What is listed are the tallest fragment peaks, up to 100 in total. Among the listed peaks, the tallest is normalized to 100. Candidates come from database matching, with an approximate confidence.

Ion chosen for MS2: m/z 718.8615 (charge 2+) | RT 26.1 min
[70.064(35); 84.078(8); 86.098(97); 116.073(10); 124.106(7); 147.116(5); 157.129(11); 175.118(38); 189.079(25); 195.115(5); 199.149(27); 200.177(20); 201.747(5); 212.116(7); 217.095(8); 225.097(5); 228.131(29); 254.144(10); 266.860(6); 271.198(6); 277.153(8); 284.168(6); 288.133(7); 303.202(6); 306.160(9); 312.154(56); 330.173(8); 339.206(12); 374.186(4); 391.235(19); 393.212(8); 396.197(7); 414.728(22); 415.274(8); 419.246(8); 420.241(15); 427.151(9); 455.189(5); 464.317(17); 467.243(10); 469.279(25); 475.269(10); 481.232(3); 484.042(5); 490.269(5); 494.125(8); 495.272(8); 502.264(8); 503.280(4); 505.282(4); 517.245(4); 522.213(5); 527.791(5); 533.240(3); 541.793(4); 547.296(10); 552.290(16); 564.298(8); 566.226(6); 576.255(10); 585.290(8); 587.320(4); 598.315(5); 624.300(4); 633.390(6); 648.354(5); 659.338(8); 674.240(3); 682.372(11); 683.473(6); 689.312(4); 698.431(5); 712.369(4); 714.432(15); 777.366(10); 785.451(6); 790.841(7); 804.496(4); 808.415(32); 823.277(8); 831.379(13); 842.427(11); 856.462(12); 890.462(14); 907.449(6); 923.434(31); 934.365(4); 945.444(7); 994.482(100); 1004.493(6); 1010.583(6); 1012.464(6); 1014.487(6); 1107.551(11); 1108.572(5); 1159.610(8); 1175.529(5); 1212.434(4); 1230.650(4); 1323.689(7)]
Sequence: DTIIADFNQIMR 0.99
Modifications: none
Theoretical neutral mass: 1435.7129 Da
Precursor error: -3.1 ppm
Intensity explained: 35%
Measured neutral mass: 1435.708 Da
Residues whose order the peaks leave open: D1-I3, F7-N8
What each peak is: 86.098: imm(L/I); 175.118: y1; 306.160: y2; 312.154: b3-H2O; 330.173: b3; 396.197: y6-NH3²⁺; 419.246: y3; 547.296: y4; 808.415: y6; 923.434: y7; 994.482: y8; 1107.551: y9; 1108.572: y9 isotope

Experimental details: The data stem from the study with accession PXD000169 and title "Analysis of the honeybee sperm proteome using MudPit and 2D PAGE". Species of origin: Apis mellifera. The sample: material: sperm; time: adult male, 2-3 weeks after emergence; method: MudPIT, strong cation exchange then C18, Agilent QTOF. For digestion, trypsin was used.